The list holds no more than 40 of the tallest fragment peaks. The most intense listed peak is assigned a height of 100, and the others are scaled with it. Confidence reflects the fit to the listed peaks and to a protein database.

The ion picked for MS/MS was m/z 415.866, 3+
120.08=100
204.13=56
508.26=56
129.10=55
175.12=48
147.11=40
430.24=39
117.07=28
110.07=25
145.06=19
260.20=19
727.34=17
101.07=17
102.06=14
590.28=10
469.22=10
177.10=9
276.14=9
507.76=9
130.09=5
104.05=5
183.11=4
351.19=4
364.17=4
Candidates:
- SGFQVHAEADGK 0.99
Matched intensity: 67%
Backbone bonds with an ion: 5 of 11
Protein: DNA-binding response regulator (gltR-II, Q88P41)
Residues: 28-39
Taxon: Pseudomonas putida
Precursor neutral mass: 1244.576 Da
Order not fixed by the main ion series: S1-G2, F3-V5, A7-D10
Labelled peaks:
147.11,y1
204.13,y2
590.28,y6
727.34,y7
145.06,b2
129.10,y1-H2O
130.09,y1-NH3
469.22,y9-NH3++
117.07,a2
276.14,FQ internal
101.07,Q immonium
102.06,E immonium
110.07,H immonium
120.08,F immonium

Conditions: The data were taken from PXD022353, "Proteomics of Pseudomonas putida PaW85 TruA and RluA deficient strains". Material from Pseudomonas putida KT2440 was analysed. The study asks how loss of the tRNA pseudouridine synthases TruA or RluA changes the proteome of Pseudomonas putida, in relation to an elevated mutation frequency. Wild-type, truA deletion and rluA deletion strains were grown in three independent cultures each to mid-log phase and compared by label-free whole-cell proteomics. Recorded for this sample: strain: PaW85 (KT2440 isogenic); material: whole cells; genotype: wild type; medium: M9 glucose + casamino acids; time: mid-log phase. Digested with trypsin. Note that the instrument was LTQ Orbitrap XL.